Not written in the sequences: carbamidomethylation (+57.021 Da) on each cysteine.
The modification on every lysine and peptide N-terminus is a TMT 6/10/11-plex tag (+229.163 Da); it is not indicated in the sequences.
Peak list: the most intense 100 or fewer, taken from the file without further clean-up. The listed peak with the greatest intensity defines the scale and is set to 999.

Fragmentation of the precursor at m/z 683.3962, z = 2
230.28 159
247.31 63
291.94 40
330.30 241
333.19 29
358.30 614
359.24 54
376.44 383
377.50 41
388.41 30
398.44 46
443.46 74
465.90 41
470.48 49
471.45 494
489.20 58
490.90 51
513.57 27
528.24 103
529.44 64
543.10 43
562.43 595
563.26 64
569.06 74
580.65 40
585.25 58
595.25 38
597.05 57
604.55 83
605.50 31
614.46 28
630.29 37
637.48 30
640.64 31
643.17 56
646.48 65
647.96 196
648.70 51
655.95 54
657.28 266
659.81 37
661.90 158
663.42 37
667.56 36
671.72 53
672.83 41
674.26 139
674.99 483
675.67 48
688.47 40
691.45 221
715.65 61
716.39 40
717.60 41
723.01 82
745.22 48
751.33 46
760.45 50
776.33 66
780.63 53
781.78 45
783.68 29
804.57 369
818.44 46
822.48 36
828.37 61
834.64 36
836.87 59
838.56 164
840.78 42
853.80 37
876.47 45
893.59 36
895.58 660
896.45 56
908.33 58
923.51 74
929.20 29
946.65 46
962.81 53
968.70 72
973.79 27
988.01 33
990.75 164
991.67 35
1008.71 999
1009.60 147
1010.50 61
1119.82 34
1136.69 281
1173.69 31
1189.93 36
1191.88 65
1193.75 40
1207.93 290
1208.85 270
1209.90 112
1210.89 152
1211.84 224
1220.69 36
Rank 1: QLGFEWK, confident, 99%
Molecular formula: C60[13C]8H102N12[15N]2O15
Error: -5.8 ppm
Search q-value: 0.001
Observed mass: 1364.778 Da
Order taken from the database: none
Peak annotations:
- y_1, 376.44
- y_2, 562.43
- y_3, 691.45
- y_4, 838.56
- y_5, 895.58
- y_6, 1008.71
- b_1, 358.30
- b_2, 471.45
- b_3, 528.24
- b_5, 804.57
- a_1, 330.30
- a_2, 443.46
- b_6 or y_6-H2O, 990.75
- y_1 M+1, 377.50
- y_2 M+1, 563.26
- y_5 M+1, 896.45
- y_6 M+1, 1009.60

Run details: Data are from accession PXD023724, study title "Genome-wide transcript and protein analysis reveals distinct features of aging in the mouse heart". In terms of species, the sample is from Mus musculus. Enzyme used for proteolysis: trypsin. Spectra from Orbitrap Fusion, fragmentation method CID. The fragment scans are low resolution (about ±0.5 m/z).